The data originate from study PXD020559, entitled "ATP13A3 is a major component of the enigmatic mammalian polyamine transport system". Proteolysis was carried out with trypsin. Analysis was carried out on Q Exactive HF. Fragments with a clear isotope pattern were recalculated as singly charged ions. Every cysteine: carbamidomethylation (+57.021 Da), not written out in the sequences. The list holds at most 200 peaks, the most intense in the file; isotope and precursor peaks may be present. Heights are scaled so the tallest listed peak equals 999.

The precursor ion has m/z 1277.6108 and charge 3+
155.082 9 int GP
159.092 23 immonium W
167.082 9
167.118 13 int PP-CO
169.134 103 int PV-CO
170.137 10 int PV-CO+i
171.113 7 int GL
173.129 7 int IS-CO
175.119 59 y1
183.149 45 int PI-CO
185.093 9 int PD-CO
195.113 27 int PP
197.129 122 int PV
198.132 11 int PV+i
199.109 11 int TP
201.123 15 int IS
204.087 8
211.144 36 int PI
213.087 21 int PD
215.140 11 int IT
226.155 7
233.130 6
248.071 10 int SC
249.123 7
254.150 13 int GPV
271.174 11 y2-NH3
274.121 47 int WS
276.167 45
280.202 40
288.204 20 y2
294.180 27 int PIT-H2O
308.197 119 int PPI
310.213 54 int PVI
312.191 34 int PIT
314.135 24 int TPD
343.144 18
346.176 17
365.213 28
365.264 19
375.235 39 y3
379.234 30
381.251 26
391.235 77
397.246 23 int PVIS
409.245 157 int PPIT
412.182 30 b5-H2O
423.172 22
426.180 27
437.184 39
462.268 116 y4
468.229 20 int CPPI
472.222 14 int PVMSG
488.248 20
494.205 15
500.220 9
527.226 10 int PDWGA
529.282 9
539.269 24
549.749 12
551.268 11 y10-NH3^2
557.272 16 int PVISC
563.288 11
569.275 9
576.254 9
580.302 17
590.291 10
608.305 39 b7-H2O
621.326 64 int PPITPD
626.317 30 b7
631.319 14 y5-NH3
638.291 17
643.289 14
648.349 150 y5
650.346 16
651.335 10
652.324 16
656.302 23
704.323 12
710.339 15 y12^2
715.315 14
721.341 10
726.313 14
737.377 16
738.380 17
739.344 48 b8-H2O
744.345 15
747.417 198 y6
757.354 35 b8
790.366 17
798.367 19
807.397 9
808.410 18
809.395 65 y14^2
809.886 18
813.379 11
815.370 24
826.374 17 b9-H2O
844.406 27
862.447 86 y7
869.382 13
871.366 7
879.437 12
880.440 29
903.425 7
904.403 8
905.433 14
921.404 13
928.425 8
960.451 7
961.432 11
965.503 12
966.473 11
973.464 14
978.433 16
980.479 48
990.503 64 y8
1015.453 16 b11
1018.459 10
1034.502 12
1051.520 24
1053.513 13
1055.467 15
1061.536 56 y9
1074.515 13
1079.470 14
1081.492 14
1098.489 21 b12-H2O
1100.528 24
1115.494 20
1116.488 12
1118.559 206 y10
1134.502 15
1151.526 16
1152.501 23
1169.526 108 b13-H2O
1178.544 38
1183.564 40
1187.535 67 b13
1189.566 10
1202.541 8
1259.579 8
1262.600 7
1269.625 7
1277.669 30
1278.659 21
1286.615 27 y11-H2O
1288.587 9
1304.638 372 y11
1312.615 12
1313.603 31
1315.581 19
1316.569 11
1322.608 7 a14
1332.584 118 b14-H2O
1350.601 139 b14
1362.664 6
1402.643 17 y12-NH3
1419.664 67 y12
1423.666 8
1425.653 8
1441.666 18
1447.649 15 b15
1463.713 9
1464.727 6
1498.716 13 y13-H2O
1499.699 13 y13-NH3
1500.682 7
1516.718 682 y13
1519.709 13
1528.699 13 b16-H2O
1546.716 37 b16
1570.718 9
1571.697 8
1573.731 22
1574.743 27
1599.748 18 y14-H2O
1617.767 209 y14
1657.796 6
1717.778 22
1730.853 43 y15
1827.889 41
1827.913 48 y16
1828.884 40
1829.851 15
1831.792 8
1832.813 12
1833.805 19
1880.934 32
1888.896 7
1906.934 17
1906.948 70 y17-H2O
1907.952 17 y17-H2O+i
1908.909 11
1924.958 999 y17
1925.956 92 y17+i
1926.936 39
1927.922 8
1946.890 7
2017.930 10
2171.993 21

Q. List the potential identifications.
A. SN[+0.9840]GLGPVMSGNTAYPVISCPPITPDWGAQDVWSSLR [fairly confident]

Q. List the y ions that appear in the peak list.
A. y1, y2, y3, y4, y5, y6, y7, y8, y9, y10, y11, y12, y13, y14, y15, y16 and y17.

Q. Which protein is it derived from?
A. Bifunctional phosphoribosylaminoimidazole carboxylase/phosphoribosylaminoimidazole succinocarboxamide synthetase (Paics, A0A9J7F414), residues 375 to 410 (other genes whose proteins hold it: 2).

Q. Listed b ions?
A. b7, b8, b11, b13, b14, b15 and b16.

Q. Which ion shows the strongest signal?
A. Assignment for m/z 1924.958: y17, i.e. the last 17 residues (PPITPDWGAQDVWSSLR), charge 1+.